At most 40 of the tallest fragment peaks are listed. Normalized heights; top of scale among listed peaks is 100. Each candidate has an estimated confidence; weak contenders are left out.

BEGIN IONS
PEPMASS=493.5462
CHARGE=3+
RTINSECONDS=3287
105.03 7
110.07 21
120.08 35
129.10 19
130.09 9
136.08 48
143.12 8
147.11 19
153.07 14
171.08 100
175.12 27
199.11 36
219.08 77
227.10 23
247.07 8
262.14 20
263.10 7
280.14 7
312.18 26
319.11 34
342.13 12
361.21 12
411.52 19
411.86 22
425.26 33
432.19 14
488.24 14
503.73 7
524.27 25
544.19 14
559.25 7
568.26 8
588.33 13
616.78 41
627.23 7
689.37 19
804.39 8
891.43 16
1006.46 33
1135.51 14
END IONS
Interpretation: DMPEDSDTYLHR
Conf.: very strong
Could also be: n/a
Error: +1.6 ppm; Intensity explained: 60%; Bonds covered: 10 of 11; Neutral mass: 1477.617 Da; Stretches of unproven order: D1-M2
Ion assignments: 175.12 [y(1)], 312.18 [y(2)], 425.26 [y(3)], 588.33 [y(4)], 689.37 [y(5)], 804.39 [y(6)], 891.43 [y(7)], 1006.46 [y(8)], 503.73 [y(8)^2], 1135.51 [y(9)], 568.26 [y(9)^2], 616.78 [y(10)^2], 411.52 [y(10)^3], 247.07 [b(2)], 559.25 [y(9)-18^2], 219.08 [a(2)], 199.11 [internal-PE-28], 227.10 [internal-PE], 342.13 [internal-PED], 544.19 [internal-PEDSD], 110.07 [imm. H], 136.08 [imm. Y], 411.86 [y(10)^3 13C]

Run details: Sample species: Homo sapiens. Conditions of this sample: material: peripheral blood mononuclear cell nuclear extract; treatment: none (nuclear proteome); extract: nuclear extract, FASP digest; method: label-free, SAX fractionation; fraction: SAX pH 5. Fragmentation | HCD.